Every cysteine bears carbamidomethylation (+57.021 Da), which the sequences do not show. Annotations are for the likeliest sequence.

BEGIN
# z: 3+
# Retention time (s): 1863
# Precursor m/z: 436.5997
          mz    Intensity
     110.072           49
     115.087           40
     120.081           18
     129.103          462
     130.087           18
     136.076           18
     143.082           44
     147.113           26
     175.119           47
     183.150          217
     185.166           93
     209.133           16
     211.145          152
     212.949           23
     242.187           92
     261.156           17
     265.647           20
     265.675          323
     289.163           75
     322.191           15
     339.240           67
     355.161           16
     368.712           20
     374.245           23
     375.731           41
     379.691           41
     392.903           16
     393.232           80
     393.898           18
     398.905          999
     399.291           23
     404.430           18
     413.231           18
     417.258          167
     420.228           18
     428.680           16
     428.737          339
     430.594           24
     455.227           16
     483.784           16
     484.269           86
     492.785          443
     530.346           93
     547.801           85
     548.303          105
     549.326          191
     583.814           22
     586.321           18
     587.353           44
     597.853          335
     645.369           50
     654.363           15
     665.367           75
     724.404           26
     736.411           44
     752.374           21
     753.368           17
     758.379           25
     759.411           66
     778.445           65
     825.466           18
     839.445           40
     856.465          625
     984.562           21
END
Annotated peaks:
175.119,y_1 +R
289.163,y_2 +N
417.258,y_3 +K
209.133,y_3^2
530.346,y_4 +L
265.675,y_4^2
645.369,y_5 +D
759.411,y_6 +N
856.465,y_7 +P
428.737,y_7^2
984.562,y_8 +K
492.785,y_8^2
549.326,y_9^2 +L
597.853,y_10^2 +P
398.905,y_10^3
211.145,b_2 +LP
778.445,b_7
839.445,y_7-NH3
420.228,y_7-NH3^2
483.784,y_8-H2O^2
484.269,y_8-NH3^2
183.150,a_2
430.594,p-H2O^3
242.187,internal LK
339.240,internal PLK
455.227,internal KPND
665.367,internal PLKPND
Call: LPLKPNDLKNR (confidence 0.99)
PTMs: none
Precursor mass error: +3.9 ppm
Source protein: Anoctamin-6 (ANO6, Q4KMQ2)
Organism: Homo sapiens
Measured neutral mass: 1306.777 Da
Stretches of unproven order: none

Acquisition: The sample was obtained from Homo sapiens. Proteolytic enzyme: trypsin. How were the ions fragmented? By HCD.